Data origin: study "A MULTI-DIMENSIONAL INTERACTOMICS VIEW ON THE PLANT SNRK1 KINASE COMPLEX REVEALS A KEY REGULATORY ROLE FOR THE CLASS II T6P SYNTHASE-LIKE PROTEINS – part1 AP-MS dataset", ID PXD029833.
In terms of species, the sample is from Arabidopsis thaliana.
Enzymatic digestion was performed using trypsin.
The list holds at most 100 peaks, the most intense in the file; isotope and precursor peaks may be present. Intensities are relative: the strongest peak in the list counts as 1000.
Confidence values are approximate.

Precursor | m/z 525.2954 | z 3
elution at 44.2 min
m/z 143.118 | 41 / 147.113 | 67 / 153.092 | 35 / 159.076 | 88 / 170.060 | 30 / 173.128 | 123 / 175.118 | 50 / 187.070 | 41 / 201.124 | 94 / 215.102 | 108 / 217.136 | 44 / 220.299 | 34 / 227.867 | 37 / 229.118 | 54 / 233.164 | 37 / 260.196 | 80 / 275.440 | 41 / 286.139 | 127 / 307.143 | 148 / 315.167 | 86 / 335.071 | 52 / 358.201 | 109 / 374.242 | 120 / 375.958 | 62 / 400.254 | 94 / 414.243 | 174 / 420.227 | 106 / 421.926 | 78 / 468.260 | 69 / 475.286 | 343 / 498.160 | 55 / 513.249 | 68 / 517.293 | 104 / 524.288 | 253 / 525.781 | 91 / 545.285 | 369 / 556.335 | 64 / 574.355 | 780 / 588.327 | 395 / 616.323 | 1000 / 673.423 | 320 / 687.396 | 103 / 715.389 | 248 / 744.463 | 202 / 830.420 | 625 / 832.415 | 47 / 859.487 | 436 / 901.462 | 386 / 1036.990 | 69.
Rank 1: RGISMAVDAVVTNLK (99%)
Modified residues: none | Calculated mass: 1572.8658 Da | Precursor error: -0.9 ppm | Matched intensity: 80% | Cleavages seen: 11 of 14 | Neutral mass: 1572.864 Da | Order not shown by the fragments: R1-S4
Fragment annotation: 147.113: y1, 260.196: y2, 374.242: y3, 475.286: y4, 574.355: y5, 673.423: y6, 744.463: y7, 859.487: y8, 414.243: b4, 545.285: b5, 616.323: b6, 715.389: b7, 358.201: b7++, 830.420: b8, 901.462: b9, 517.293: a5, 588.327: a6, 687.396: a7, 159.076: int DA-CO, 173.128: int IS-CO, 187.070: int DA, 201.124: int IS, 215.102: int VD, 286.139: int AVD, 315.167: int VTN